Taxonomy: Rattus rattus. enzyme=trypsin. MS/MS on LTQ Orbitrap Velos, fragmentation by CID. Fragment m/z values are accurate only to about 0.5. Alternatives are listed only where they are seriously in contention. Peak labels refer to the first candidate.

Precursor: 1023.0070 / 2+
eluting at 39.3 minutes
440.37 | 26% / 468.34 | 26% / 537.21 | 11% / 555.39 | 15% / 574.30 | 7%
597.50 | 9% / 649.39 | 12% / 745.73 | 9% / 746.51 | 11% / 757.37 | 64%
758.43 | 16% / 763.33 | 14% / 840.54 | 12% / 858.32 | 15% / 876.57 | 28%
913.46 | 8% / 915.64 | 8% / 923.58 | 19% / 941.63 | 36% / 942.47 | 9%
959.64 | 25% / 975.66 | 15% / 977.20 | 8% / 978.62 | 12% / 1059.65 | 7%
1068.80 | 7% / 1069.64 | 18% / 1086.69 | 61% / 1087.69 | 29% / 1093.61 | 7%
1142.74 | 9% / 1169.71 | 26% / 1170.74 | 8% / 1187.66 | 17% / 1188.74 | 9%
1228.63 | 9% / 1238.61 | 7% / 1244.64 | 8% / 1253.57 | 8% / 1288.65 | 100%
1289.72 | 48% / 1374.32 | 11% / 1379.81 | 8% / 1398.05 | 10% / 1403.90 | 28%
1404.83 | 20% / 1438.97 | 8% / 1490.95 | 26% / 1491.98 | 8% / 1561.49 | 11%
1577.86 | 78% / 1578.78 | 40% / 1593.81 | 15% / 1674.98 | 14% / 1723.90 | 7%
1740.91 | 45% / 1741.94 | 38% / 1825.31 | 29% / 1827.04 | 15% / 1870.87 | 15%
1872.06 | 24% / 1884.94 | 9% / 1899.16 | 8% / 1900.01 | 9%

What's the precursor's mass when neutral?
Evaluating 2 × (m/z − 1.00728) gives 2043.999 Da.

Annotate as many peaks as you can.
649.39 -> y6, 763.33 -> y7, 876.57 -> y8, 1086.69 -> y10, 1187.66 -> y11, 1288.65 -> y12, 1403.90 -> y13, 1490.95 -> y14, 1577.86 -> y15, 468.34 -> b1, 555.39 -> b2, 757.37 -> b4, 959.64 -> b6, 1169.71 -> b8, 1870.87 -> b15, 574.30 -> y5-H2O, 1068.80 -> y10-H2O, 1069.64 -> y10-NH3, 840.54 -> b5-H2O, 941.63 -> b6-H2O, 1379.81 -> b10-NH3, 440.37 -> a1, 758.43 -> b4 isotope, 942.47 -> b6-H2O isotope, 1087.69 -> y10 isotope, 1188.74 -> y11 isotope, 1289.72 -> y12 isotope, 1404.83 -> y13 isotope, 1491.98 -> y14 isotope, 1578.78 -> y15 isotope

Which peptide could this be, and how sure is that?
{"(itraq8)-YSSDTTPLLNGSSQDR": "secure"}

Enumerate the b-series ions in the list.
b1, b2, b4, b6, b8 and b15.

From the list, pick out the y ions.
y6, y7, y8, y10, y11, y12, y13, y14 and y15.

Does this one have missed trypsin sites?
None.

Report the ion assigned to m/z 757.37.
You are looking at b4 at m/z 757.37, which corresponds to the first 4 residues (YSSD), charge 1+.